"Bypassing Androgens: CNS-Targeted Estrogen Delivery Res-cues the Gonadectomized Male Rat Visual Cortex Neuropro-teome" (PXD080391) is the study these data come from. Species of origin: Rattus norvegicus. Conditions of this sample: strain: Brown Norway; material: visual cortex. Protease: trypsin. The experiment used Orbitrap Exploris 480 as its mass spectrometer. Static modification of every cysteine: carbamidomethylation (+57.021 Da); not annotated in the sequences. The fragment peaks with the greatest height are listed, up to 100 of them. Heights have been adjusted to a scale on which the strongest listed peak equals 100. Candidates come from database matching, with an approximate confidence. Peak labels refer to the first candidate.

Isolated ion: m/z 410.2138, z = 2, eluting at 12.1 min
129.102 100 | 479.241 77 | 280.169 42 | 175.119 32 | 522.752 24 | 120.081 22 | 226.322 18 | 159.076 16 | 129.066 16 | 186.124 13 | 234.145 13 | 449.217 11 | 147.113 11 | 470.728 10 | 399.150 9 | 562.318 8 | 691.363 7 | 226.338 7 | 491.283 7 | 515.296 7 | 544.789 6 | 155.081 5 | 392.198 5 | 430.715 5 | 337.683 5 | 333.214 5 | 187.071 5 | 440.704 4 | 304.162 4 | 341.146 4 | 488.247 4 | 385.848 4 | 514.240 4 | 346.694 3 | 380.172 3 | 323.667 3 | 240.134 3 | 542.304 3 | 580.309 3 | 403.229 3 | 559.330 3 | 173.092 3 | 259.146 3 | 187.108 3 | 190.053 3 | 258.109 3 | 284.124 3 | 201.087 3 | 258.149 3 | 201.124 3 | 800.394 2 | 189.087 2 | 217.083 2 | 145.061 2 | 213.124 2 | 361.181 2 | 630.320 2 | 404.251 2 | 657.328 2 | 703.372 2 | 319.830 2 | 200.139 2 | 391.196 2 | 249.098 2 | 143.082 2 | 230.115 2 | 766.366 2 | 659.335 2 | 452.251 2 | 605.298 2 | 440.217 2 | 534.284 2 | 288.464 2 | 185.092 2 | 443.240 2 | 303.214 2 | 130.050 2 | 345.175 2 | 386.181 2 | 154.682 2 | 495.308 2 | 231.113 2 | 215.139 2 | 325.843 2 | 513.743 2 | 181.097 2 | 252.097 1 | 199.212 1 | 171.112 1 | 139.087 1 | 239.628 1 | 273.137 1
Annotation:
129.066,b2
129.102,y1-H2O
147.113,y1
230.115,a3
234.145,y2
258.109,b3
333.214,y3
404.251,y4
491.283,y5
562.318,y6
691.363,y7
Proposed peptides:
* GAEASAVSK: 90%
Mods: none
Elemental formula: C33H58N10O14
Precursor mass error: -0.4 ppm
Cleavages seen: 7 of 8
Protein: MARCKS-related protein (Marcksl1, Q9EPH2)
Observed mass: 818.413 Da